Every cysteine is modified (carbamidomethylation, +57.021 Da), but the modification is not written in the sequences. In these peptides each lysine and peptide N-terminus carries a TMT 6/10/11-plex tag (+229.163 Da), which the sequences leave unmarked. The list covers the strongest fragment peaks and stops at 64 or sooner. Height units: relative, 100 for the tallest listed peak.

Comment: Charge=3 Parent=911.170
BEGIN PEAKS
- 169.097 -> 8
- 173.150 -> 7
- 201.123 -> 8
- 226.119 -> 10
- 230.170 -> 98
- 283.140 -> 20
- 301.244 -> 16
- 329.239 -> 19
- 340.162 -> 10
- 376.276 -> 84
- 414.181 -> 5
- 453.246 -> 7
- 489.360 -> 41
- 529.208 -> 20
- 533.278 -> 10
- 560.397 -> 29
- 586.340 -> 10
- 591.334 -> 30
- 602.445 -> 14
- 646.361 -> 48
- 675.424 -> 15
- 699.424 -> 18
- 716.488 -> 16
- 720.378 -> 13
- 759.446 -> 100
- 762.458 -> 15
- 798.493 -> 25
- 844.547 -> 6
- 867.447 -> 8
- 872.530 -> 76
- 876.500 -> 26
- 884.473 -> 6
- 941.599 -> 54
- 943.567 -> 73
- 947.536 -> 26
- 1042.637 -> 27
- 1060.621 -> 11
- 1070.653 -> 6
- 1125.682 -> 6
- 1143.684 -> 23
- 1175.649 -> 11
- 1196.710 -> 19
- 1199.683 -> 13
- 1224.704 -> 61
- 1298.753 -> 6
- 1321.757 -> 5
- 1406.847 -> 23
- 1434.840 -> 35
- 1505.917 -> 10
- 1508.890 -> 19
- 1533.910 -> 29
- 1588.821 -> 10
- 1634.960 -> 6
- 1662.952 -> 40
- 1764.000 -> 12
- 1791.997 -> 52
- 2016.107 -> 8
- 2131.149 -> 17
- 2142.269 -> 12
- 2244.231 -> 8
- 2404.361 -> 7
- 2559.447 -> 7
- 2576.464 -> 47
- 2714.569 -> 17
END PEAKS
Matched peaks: 376.276 -> y1 +K, 489.360 -> y2 +L, 560.397 -> y3 +A, 675.424 -> y4 +D, 762.458 -> y5 +S, 876.500 -> y6 +N, 947.536 -> y7 +A, 1060.621 -> y8 +L, 1175.649 -> y9 +D, 1588.821 -> y13, 533.278 -> b3 +ESS, 646.361 -> b4 +L, 759.446 -> b5 +I, 872.530 -> b6 +L, 943.567 -> b7 +A, 1042.637 -> b8 +V, 1143.684 -> b9 +T, 1125.682 -> b9-H2O, 169.097 -> PA internal, 201.123 -> SL internal, 283.140 -> PAN internal, 414.181 -> PANM internal, 529.208 -> PANMD internal, 230.170 -> whole tag
Proposed sequence: ESSLILAVTPANMDLANSDALK
Conf.: confident, 99%
PTMs: only the fixed ones
Formula: C113[13C]8H205N27[15N]2O39S
Calculated monoisotopic mass: 2730.4879 Da
Bond coverage: 16 of 21
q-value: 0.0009
Protein match: Dynamin-2 (DNM2, P50570)
Position in protein: 167-188
Taxon: Homo sapiens
Neutral mass: 2730.488 Da
Residues whose order the peaks leave open: E1-S3, P10-M13

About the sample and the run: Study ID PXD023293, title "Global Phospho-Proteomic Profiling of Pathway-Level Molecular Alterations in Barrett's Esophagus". The sample was prepared from Homo sapiens. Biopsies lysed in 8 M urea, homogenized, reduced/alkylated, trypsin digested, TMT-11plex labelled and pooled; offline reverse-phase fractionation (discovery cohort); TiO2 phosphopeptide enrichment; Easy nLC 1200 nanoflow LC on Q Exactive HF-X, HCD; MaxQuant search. For digestion, trypsin was used. The peptides were measured on Q Exactive HF-X. Charge deconvolution was applied to those fragments whose charge was readable.